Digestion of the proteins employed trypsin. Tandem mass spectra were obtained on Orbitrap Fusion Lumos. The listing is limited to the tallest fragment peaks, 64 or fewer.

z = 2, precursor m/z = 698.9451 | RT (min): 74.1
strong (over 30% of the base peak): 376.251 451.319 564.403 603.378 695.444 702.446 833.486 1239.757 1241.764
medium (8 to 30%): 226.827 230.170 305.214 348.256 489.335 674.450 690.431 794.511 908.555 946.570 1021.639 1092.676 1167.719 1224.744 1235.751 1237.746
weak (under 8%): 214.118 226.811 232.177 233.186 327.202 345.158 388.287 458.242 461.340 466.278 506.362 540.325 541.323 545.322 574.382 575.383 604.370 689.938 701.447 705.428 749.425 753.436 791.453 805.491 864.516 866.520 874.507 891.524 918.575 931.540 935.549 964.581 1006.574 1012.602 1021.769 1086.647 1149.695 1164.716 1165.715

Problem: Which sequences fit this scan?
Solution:
#1 (+304.21)-ALNVMLK(+304.21), 99%

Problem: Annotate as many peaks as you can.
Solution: 451.319 = y1, 564.403 = y2, 695.444 = y3, 794.511 = y4, 908.555 = y5, 1021.639 = y6, 376.251 = b1, 489.335 = b2, 603.378 = b3, 702.446 = b4, 833.486 = b5, 946.570 = b6, 891.524 = y5-NH3, 348.256 = a1, 461.340 = a2, 575.383 = a3, 674.450 = a4, 805.491 = a5, 918.575 = a6, 689.938 = precursor-H2O++, 690.431 = precursor-NH3++, 214.118 = int(NV), 327.202 = int(LNV), 345.158 = int(NVM), 458.242 = int(LNVM), 305.214 = intact tag

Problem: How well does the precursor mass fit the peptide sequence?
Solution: The deviation from the calculated m/z of 698.9457 is -0.9 ppm.

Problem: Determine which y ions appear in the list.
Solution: y1, y2, y3, y4, y5 and y6.

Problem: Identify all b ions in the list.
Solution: b1, b2, b3, b4, b5 and b6.

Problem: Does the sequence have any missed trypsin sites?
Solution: No site was missed.